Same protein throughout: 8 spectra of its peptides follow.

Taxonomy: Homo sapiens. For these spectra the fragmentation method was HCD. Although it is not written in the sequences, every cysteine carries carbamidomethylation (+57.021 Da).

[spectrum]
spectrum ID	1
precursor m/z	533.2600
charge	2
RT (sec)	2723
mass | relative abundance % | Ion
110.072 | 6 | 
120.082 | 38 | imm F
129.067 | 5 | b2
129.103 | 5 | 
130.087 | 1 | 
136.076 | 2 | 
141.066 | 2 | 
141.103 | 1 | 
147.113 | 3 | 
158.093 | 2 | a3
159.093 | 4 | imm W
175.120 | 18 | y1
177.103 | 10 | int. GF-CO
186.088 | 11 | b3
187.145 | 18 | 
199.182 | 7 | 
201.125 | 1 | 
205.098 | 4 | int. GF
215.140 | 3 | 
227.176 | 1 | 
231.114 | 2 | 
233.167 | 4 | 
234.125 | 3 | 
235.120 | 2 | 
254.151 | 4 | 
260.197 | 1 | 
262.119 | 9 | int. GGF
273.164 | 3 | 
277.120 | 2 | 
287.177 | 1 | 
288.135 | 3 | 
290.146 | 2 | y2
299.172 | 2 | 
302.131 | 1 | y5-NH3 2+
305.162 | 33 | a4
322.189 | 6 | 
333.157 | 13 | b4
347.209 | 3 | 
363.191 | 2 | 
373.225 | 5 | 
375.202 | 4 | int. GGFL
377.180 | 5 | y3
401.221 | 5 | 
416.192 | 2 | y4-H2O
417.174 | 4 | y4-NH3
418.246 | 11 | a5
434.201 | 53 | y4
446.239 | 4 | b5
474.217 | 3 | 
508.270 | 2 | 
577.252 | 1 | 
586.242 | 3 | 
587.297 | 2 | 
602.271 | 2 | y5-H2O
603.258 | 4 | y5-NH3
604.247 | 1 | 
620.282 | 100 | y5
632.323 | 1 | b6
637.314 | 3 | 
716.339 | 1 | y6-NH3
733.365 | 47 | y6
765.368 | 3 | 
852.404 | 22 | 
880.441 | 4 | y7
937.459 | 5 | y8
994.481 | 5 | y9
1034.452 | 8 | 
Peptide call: AGGFLWGSDR
Probability: 99%

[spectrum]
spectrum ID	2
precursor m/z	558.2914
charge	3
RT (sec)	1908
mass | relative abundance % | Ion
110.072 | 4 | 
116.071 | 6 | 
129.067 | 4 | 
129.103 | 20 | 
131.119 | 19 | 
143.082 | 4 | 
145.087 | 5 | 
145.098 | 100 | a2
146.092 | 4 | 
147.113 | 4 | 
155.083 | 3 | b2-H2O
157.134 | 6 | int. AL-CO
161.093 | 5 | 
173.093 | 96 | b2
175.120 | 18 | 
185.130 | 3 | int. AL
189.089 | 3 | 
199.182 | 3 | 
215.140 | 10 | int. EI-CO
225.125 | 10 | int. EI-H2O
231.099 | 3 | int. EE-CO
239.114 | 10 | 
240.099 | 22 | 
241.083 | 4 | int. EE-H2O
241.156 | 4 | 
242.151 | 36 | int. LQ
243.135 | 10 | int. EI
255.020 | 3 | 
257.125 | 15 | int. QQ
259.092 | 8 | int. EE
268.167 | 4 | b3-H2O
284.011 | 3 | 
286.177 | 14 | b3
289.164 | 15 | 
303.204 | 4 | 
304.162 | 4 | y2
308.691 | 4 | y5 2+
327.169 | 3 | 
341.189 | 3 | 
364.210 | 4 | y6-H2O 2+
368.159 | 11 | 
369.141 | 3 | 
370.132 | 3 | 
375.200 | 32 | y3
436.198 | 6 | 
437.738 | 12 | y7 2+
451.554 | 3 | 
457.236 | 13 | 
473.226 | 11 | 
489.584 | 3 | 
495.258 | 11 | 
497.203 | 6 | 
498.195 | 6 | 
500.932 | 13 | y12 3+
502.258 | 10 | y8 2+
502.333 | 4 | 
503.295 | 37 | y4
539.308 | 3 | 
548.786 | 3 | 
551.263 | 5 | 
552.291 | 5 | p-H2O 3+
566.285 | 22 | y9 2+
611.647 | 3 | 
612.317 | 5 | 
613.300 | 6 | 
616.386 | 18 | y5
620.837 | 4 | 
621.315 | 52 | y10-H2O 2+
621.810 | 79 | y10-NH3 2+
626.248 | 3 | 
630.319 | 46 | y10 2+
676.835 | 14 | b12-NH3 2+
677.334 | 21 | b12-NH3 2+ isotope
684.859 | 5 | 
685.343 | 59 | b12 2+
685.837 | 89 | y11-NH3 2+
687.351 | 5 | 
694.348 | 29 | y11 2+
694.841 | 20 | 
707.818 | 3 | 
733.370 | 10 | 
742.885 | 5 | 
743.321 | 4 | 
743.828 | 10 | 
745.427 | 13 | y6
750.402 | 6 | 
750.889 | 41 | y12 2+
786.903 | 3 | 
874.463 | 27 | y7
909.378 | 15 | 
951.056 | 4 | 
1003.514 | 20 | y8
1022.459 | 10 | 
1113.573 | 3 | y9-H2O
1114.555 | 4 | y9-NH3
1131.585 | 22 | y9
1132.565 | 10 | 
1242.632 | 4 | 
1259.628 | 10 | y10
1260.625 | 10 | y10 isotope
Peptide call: TALQQQEEEIKARE
Probability: 99%

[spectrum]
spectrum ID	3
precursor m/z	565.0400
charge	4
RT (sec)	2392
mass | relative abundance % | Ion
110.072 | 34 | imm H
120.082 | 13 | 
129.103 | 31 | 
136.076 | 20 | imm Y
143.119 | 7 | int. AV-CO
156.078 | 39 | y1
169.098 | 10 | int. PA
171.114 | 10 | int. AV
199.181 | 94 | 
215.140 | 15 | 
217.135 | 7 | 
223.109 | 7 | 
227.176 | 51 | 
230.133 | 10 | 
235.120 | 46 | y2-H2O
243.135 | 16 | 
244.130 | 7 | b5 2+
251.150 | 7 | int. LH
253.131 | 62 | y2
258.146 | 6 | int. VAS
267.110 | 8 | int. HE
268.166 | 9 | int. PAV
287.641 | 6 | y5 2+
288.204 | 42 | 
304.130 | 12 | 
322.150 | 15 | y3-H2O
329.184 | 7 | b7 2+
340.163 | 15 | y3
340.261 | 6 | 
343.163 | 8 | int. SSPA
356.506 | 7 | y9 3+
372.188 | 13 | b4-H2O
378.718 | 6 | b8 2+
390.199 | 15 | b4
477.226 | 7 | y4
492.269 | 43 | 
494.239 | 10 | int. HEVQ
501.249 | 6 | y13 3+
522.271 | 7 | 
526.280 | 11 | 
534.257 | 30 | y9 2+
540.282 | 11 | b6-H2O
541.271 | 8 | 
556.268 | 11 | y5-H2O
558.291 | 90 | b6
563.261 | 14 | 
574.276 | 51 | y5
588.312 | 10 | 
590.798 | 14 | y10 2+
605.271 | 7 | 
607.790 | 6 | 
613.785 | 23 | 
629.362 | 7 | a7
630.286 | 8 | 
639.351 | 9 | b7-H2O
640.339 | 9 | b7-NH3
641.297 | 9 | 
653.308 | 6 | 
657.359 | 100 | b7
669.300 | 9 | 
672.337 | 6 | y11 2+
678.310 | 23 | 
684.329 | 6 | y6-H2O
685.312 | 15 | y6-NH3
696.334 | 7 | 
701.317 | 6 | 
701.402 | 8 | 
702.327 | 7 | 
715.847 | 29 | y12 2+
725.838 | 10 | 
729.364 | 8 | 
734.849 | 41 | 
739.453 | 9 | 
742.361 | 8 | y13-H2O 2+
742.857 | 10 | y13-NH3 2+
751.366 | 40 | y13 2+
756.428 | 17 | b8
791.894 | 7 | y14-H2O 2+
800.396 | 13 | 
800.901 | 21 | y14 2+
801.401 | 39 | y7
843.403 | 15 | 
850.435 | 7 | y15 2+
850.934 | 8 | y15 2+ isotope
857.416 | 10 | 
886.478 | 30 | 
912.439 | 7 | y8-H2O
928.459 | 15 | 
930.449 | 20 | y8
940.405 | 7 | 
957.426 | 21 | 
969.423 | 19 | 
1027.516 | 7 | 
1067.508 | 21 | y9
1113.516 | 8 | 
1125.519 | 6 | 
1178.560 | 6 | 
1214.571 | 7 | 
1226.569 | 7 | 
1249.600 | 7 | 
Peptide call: KSSSPAVVASYLHEVQPHSPH
Probability: 99%

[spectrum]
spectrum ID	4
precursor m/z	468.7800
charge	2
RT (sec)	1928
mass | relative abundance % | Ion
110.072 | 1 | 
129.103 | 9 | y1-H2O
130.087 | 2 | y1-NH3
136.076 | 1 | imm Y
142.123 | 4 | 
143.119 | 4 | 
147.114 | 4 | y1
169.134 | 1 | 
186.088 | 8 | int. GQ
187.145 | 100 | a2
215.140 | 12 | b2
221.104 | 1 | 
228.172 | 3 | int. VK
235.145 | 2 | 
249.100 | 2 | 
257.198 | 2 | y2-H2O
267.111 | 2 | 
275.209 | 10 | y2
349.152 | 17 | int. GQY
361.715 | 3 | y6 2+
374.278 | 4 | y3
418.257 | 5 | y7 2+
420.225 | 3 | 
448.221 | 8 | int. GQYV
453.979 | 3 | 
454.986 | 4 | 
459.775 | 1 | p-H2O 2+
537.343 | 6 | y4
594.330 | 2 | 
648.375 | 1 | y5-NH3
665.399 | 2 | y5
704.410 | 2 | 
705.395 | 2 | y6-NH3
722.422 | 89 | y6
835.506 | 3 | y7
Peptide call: TIGQYVKK
Probability: 99%

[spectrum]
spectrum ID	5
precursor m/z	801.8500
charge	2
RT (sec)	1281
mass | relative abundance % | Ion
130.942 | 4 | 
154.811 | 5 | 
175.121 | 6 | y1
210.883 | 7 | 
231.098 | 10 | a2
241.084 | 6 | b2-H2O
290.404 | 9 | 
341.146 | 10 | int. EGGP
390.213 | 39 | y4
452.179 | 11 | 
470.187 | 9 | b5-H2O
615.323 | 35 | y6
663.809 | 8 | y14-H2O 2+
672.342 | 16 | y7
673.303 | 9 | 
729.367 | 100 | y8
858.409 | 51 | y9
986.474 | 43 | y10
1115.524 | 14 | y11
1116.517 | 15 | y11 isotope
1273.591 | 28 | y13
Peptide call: EEAGTEQEGGPQGGTR
Probability: 90%

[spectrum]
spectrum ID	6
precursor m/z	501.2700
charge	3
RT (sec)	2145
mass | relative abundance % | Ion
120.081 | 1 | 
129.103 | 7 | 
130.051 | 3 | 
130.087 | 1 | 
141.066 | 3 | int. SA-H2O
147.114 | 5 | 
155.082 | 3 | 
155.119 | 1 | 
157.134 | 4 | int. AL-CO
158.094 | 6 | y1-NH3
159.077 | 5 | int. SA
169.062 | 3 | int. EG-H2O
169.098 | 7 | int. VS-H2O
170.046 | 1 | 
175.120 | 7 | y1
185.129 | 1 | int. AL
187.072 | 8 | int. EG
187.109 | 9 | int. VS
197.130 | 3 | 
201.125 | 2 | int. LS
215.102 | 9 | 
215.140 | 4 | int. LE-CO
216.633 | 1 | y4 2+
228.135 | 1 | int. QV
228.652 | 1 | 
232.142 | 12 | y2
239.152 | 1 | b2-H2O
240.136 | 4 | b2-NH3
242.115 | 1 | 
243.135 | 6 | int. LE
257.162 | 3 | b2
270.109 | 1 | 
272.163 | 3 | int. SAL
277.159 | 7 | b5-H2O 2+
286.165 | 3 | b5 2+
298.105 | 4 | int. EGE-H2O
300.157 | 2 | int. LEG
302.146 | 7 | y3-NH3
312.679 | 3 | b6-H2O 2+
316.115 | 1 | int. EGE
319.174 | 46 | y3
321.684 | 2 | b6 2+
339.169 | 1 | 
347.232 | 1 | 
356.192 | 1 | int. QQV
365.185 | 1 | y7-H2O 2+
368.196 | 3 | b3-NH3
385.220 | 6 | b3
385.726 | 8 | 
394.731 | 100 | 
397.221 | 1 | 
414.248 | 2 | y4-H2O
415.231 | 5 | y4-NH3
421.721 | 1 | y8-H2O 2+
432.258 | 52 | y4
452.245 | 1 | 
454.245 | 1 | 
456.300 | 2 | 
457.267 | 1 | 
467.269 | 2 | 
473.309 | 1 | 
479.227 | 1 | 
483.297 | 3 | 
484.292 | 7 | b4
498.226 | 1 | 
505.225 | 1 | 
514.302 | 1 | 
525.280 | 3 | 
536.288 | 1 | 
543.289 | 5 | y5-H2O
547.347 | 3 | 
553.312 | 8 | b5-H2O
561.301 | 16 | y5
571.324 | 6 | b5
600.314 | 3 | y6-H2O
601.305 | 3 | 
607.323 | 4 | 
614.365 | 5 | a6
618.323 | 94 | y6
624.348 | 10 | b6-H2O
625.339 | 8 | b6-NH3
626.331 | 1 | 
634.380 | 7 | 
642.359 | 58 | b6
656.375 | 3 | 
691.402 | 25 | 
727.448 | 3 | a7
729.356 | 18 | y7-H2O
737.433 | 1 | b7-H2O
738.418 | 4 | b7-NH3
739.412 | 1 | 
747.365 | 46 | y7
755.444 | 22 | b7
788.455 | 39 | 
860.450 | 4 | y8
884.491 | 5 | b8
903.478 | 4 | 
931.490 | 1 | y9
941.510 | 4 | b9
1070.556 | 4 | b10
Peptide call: KQQVSALEGELSGR
Probability: 90%
Further peaks fit a co-eluting peptide: VDPGSISSLK (2+), giving y1 147.114, b2 215.102, y3 347.232, y5 547.347, y6 634.380, y7 691.402, y8 788.455, y9 903.478

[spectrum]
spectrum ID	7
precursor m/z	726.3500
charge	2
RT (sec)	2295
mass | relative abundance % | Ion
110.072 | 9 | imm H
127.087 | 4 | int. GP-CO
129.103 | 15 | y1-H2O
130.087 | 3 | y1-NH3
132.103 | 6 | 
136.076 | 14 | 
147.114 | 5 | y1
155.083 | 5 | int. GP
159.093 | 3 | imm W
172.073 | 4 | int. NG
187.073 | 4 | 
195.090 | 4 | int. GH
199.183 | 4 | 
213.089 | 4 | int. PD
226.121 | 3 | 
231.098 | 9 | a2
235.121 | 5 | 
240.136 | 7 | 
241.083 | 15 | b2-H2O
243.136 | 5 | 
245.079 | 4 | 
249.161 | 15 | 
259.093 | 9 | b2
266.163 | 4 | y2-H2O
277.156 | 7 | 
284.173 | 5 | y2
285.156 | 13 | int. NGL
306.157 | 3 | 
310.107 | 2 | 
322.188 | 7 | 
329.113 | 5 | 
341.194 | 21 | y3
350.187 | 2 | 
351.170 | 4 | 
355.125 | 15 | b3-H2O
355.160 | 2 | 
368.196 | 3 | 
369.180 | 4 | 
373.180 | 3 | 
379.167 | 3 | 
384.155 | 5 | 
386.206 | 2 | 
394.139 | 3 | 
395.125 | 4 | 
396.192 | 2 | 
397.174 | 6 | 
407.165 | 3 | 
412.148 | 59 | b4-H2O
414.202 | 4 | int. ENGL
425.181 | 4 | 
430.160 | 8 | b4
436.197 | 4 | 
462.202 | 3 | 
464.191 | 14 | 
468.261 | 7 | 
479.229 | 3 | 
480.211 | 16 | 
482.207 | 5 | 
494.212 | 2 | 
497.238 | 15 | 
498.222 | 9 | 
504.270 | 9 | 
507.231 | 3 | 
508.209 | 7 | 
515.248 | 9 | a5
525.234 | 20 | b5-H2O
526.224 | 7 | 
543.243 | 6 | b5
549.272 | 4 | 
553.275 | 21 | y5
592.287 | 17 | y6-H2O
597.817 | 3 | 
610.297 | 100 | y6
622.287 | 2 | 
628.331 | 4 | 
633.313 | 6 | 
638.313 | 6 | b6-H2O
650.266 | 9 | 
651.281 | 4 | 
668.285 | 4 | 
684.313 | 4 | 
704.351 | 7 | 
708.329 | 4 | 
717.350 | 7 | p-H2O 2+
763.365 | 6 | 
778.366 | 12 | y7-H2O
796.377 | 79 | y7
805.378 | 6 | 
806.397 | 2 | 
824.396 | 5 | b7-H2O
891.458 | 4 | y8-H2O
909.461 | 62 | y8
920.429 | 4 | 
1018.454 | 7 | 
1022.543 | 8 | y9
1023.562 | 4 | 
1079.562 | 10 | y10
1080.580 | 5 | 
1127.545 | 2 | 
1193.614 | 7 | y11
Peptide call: EENGLLWGPDGHK
Probability: 99%

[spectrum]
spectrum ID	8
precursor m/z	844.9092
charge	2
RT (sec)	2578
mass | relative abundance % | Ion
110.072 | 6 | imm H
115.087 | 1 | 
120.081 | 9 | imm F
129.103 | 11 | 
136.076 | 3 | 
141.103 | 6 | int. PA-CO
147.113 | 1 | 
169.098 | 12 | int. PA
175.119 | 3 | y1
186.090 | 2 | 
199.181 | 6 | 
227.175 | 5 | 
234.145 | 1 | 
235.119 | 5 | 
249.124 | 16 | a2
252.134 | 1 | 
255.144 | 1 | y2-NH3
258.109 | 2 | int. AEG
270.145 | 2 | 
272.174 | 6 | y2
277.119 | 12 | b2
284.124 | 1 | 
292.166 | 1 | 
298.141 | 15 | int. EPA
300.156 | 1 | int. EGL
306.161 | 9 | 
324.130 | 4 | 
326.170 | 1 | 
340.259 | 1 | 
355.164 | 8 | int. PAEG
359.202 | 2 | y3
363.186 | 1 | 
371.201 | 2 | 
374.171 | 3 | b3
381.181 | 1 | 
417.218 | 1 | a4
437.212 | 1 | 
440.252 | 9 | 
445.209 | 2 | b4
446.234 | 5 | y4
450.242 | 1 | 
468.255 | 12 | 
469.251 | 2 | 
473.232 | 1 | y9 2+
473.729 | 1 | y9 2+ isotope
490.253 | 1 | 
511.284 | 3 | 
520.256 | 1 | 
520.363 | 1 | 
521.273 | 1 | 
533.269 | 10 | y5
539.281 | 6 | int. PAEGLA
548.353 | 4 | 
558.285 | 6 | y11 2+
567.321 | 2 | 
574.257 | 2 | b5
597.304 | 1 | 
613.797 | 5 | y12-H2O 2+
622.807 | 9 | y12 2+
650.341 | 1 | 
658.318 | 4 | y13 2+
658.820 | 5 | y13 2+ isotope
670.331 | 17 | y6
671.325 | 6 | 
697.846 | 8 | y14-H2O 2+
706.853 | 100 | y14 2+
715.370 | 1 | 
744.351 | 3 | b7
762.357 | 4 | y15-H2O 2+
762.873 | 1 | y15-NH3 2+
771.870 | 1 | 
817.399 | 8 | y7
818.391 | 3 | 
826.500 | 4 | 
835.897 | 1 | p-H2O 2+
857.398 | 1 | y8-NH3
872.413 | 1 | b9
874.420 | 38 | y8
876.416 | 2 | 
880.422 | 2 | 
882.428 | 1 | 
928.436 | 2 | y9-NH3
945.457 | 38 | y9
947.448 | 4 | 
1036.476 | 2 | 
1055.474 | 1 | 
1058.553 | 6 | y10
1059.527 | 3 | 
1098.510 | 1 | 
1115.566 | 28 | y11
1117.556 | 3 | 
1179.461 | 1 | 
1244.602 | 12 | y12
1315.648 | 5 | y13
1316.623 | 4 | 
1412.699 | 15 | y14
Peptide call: FEPAEGLAGFHSSSPR
Probability: 99%

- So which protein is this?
  KN motif and ankyrin repeat domain-containing protein 4 (KANK4, Q5T7N3).

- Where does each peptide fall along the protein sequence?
  FEPAEGLAGFHSSSPR (204-219), KQQVSALEGELSGR (346-359), TALQQQEEEIKARE (368-381), EENGLLWGPDGHK (450-462), EEAGTEQEGGPQGGTR (502-517), AGGFLWGSDR (519-528), TIGQYVKK (559-566), KSSSPAVVASYLHEVQPHSPH (791-811).

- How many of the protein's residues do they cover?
  covered=112; length=995 residues; coverage=11%